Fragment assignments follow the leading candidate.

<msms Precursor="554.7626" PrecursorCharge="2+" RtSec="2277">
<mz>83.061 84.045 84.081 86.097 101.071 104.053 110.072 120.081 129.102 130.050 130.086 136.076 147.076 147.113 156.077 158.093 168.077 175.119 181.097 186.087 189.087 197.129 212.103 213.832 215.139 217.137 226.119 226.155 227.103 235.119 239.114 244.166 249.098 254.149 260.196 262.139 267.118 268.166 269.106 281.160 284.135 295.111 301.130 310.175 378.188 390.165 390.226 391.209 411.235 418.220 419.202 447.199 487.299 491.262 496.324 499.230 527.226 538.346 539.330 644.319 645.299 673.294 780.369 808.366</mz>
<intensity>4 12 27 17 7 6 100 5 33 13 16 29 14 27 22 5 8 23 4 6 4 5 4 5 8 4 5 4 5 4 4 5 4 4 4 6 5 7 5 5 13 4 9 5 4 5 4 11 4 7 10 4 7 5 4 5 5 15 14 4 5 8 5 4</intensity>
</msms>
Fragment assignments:
110.072: imm H
136.076: imm Y
86.097: imm L/I
147.076: y1
284.135: y2
130.050: y1-NH3
84.045: imm E-H2O
419.202: b4-NH3
301.130: internal YH
168.077: b2-H2O
673.294: y5
418.220: b4-H2O
101.071: a1
186.087: b2
227.103: internal PE
390.165: internal PEY
527.226: internal HPEY
158.093: a2
281.160: b3-H2O
645.299: b6-NH3
447.199: y3
808.366: b7-NH3
235.119: internal HP
644.319: b6-H2O
Peptide candidates:
1. QGIHPEYHQ (very high)
Mods: none; Formula: C49H69N15O15; Calculated mass: 1107.5098 Da; Termini: one end was not made by the enzyme; Order taken from the database: Q1-G2, I3-H4, P5-E6

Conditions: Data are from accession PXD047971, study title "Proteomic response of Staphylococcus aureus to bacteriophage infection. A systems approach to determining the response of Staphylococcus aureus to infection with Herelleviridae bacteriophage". This one is from Staphylococcus aureus. Sample conditions: strain: SA191REV (sequence type 239); material: cells; medium: LB. Protease: trypsin. Source instrument: Q Exactive HF.